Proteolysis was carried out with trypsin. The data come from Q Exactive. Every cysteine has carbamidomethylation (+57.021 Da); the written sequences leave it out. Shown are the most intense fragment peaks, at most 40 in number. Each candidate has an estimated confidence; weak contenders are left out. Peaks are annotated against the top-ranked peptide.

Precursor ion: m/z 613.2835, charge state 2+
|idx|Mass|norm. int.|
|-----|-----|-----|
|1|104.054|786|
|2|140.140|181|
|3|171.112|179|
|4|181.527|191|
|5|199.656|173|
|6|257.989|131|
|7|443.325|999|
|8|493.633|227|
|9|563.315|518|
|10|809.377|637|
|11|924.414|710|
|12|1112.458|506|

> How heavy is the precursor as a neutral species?
(m/z − 1.00728) × 2 = 1224.552 Da.

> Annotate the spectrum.
563.32 y5 | 809.38 y7 | 924.41 y8 | 1112.46 y10 | 171.11 b2 | 104.05 imm M

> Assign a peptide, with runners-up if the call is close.
IGMDMDITSSR
Confidence: near certain

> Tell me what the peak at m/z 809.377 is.
At m/z 809.377 the ion is y7, which denotes the last 7 residues (MDITSSR), charge 1+.

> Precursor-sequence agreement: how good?
Using the theoretical m/z of 613.2812, one obtains an error of +3.7 ppm.